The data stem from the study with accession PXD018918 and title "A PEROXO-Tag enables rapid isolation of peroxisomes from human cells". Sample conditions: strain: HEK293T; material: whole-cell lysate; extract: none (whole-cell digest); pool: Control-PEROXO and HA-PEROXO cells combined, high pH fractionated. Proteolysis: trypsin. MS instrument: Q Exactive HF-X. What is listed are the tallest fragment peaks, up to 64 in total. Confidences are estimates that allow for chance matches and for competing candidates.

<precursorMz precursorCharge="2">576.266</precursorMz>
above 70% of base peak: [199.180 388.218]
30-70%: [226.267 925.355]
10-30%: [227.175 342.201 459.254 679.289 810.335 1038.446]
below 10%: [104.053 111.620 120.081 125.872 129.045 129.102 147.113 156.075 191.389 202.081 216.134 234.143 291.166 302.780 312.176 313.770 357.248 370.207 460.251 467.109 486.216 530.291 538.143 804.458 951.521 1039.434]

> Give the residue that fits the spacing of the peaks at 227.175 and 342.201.
Taking the difference yields 115.026, in agreement with aspartate (D), residue mass 115.027.

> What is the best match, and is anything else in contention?
ILDMC(+45.99)AAPGSK
How sure: 99%

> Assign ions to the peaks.
104.05 immonium M; 129.10 y(1)-H2O; 147.11 y(1); 199.18 a(2); 216.13 y(2)-H2O; 227.18 b(2); 234.14 y(2); 291.17 y(3); 342.20 b(3); 370.21 y(4)-H2O; 388.22 y(4); 459.25 y(5); 467.11 int(DMC(+45.99)A); 530.29 y(6); 679.29 y(7); 810.34 y(8); 925.36 y(9); 1038.45 y(10)

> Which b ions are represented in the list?
b2 and b3.